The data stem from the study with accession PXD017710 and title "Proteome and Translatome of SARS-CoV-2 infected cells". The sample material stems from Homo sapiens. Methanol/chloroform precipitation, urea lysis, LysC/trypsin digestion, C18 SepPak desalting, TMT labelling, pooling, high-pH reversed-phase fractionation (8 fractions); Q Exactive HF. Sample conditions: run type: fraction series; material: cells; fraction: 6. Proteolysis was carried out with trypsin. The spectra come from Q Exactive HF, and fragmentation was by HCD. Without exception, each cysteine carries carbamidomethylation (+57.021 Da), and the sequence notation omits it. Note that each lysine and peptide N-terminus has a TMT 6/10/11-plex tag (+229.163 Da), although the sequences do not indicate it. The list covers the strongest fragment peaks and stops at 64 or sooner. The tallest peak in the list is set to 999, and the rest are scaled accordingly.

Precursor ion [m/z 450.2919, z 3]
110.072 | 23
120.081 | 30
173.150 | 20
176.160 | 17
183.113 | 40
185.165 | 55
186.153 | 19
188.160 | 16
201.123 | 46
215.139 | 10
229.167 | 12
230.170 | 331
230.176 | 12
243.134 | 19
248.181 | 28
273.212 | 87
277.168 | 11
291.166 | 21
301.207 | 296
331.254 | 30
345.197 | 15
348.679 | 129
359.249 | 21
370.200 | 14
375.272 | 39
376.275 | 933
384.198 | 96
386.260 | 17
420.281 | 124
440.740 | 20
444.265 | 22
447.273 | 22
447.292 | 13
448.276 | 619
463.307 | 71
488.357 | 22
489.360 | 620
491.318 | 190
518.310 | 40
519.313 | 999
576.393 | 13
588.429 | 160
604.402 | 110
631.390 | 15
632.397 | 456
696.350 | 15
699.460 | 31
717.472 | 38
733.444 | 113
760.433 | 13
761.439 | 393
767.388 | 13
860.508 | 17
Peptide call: AFALEVIK
Conf.: confident, 99%
Alternative assignments: none in contention
PTMs: only the fixed ones
Formula: C59[13C]8H111N11[15N]2O15
Calculated monoisotopic mass: 1347.8532 Da
Error: +0.5 ppm
Cleavages seen: 7 of 7
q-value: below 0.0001
From protein: Inorganic pyrophosphatase 2, mitochondrial (PPA2, Q9H2U2)
Measured neutral mass: 1347.854 Da
Residues whose order the peaks leave open: none
Identified fragments: 120.081 Imm-F; 215.139 internal-LE-28; 230.170 intact tag; 243.134 internal-LE; 273.212 a1; 301.207 b1; 359.249 y1-17; 376.275 y1; 420.281 a2; 448.276 b2; 489.360 y2; 491.318 a3; 519.313 b3; 588.429 y3; 604.402 a4; 632.397 b4; 699.460 y4-18; 717.472 y4; 733.444 a5; 761.439 b5; 860.508 b6